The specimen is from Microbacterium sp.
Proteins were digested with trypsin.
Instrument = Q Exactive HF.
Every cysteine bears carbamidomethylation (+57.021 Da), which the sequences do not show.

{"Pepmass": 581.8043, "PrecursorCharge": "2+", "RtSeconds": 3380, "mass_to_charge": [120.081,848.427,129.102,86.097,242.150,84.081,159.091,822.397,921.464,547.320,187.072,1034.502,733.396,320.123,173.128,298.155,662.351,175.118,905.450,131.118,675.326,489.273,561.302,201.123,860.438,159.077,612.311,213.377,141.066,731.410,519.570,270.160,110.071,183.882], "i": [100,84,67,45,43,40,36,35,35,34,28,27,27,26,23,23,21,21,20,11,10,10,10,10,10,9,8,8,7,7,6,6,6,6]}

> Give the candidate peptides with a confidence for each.
KWWTGEISR
Conf.: 0.99

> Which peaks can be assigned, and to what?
[(84.08, "immonium K-NH3"), (86.10, "immonium L/I"), (159.09, "immonium W"), (175.12, "y1"), (298.16, "b2-NH3"), (561.30, "y5"), (662.35, "y6"), (848.43, "y7"), (1034.50, "y8")]

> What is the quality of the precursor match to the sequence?
From the calculated m/z, 581.8038, an error of +0.8 ppm follows.

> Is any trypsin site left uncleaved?
The peptide has 1, after K1.